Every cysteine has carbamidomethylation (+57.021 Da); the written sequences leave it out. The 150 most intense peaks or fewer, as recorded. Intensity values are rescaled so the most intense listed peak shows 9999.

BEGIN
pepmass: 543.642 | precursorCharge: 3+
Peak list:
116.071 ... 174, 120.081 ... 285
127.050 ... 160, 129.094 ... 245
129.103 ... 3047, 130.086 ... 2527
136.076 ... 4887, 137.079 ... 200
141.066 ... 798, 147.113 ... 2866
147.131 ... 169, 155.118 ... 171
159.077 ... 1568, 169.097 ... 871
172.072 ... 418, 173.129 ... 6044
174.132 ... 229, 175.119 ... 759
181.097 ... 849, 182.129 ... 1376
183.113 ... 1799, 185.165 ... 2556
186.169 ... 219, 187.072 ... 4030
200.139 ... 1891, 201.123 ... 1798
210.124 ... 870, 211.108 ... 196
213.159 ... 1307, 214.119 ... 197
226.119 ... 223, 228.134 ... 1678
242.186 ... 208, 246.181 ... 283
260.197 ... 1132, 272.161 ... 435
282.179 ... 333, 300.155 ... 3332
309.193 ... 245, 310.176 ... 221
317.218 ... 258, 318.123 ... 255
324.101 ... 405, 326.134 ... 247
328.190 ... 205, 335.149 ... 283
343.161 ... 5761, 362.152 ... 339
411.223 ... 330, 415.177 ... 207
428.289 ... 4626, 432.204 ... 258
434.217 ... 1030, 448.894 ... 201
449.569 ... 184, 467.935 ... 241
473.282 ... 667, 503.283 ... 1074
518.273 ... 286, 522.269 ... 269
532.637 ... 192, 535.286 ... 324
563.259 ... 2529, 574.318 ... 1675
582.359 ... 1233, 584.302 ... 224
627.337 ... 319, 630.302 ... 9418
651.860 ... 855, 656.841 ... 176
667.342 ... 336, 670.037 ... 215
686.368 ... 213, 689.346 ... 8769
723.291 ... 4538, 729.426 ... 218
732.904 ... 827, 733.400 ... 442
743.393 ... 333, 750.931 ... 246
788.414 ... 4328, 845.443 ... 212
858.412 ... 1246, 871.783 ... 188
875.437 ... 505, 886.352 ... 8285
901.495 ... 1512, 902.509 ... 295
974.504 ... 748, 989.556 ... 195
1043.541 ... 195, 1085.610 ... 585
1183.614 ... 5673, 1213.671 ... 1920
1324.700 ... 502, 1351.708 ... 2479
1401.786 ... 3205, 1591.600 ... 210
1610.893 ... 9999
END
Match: QVVNKDVFRDPALK (very strong, 99%)
Molecular formula: C73H121N21O21 | Calculated monoisotopic mass: 1627.9046 Da | Bond coverage: 8 of 13 | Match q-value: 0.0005 | Order not shown by the fragments: N4-D6, V7-R9, P11-A12
Peak labels: 120.081: imm(F), 129.103: y1-H2O, 130.086: y1-NH3, 147.113: y1, 200.139: a2, 210.124: b2-H2O, 211.108: b2-NH3, 228.134: b2, 242.186: y2-H2O, 260.197: y2, 272.161: y5++, 282.179: int. PAL, 309.193: b3-H2O, 310.176: b3-NH3, 428.289: y4, 467.935: y12+++, 473.282: y8++, 518.273: int. DVFR, 651.860: y11++, 667.342: b6-NH3, 732.904: b13-H2O++, 733.400: b13-H2O++ isotope, 750.931: y13++, 1183.614: b10-H2O, 1351.708: b12-H2O, 1401.786: y12

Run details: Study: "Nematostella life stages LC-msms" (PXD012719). This sample is of Nematostella vectensis origin. The digesting enzyme was trypsin. The experiment used Q Exactive as its mass spectrometer. Multiply charged fragments may be listed at their singly charged m/z, since the data were charge-deconvoluted.